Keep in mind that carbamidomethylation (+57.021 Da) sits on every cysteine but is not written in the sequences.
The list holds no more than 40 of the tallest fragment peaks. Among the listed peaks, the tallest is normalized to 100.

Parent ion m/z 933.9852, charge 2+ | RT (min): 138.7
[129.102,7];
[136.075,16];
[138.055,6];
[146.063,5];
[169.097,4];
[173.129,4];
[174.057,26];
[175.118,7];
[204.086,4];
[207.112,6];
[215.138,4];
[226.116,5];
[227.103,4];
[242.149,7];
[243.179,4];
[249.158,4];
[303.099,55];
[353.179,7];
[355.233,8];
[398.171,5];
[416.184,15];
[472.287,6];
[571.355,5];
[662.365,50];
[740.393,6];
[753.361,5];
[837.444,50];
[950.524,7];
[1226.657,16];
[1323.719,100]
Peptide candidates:
* [Acetyl]-MELQPPEASTAVVSIPR: very high
Molecular formula: C81H135N21O27S; Matched intensity: 68%; Bonds covered: 8 of 16
Labelled peaks:
1323.719	y(13)
303.099	b(2)
662.365	y(13)++
174.057	b(1)
1226.657	y(12)
416.184	b(3)
242.149	LQ internal
175.118	y(1)
472.287	y(4)
226.116	QP internal
398.171	b(3)-H2O
146.063	a(1)
571.355	y(5)
227.103	PE internal

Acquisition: Species in the dataset: Macaca mulatta and Rattus norvegicus. Recorded for this sample: material: dorsolateral prefrontal cortex; time: 15.5 years of age; age group: young; extract: heat-stable fraction, total lysate (unenriched). Enzyme: trypsin. Source instrument: Q Exactive.